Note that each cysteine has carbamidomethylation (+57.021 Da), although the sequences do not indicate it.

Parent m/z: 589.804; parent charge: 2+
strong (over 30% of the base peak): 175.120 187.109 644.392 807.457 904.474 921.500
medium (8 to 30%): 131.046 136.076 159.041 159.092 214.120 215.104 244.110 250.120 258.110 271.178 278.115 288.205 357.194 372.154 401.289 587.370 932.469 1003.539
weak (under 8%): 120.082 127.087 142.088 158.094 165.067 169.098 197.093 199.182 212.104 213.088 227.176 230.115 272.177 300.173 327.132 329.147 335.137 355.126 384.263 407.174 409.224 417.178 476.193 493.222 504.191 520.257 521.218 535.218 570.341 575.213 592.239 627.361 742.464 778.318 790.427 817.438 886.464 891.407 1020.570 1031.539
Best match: [+43.0058]-DVNYGWIIR
How sure: very strong
Alternatives: none in contention
Mods: carbamylation on the N-terminus | Monoisotopic mass: 1177.5880 Da | Neutral mass: 1177.593 Da
Peak identities: 175.120 is y1, 288.205 is y2, 401.289 is y3, 587.370 is y4, 644.392 is y5, 807.457 is y6, 921.500 is y7, 1020.570 is y8, 159.041 is b1, 258.110 is b2, 372.154 is b3, 535.218 is b4, 592.239 is b5, 778.318 is b6, 891.407 is b7, 158.094 is y1-17, 271.178 is y2-17, 384.263 is y3-17, 570.341 is y4-17, 627.361 is y5-17, 790.427 is y6-17, 904.474 is y7-17, 1003.539 is y8-17, 355.126 is b3-17, 575.213 is b5-17, 131.046 is a1, 230.115 is a2, 199.182 is int. II-28, 214.120 is int. VN, 227.176 is int. II, 244.110 is int. GW, 250.120 is int. NY-28, 272.177 is int. WI-28, 278.115 is int. NY, 300.173 is int. WI, 335.137 is int. NYG, 357.194 is int. GWI, 407.174 is int. YGW, 520.257 is int. YGWI, 521.218 is int. NYGW, 136.076 is Imm-Y, 159.092 is Imm-W

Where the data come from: Source organism: Homo sapiens. Sample details: clinical group: histologically normal; time: adult; material: heart; extract: basic reversed-phase peptide fractionation; method: basic reversed-phase fractionation, LTQ Orbitrap Velos; fraction: 22. Digestion: trypsin. Fragment ions were generated by HCD.